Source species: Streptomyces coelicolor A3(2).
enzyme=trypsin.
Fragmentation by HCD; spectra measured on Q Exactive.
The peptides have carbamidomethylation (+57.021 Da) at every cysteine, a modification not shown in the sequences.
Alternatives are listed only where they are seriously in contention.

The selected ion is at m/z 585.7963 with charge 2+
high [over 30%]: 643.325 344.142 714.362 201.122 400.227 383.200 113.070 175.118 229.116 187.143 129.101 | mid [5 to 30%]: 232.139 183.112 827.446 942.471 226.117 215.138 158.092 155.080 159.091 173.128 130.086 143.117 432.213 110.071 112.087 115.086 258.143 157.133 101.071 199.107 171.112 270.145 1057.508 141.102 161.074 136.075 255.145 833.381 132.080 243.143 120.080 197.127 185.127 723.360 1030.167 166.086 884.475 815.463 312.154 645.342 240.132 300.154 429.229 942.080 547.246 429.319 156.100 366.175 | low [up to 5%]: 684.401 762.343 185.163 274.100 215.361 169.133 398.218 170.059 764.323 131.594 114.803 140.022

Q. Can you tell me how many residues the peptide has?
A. The peptide is 11 residues long.

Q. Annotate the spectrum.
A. 175.118 (y1 +R), 400.227 (y4 +PGA), 643.325 (y6 +GW), 714.362 (y7 +A), 827.446 (y8 +L), 942.471 (y9 +D), 229.116 (b2 +LD), 344.142 (b3 +D), 158.092 (y1-NH3), 383.200 (y4-NH3), 201.122 (a2), 155.080 (int PG), 157.133 (int LA-CO), 185.127 (int LA), 226.117 (int PGA), 300.154 (int DLA), 112.087 (imm R-NH3), 159.091 (imm W)

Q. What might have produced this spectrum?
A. LDDLAGWPGAR
Probability correct: 0.99

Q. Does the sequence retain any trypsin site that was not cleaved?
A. There are none.

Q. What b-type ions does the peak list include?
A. b2 and b3.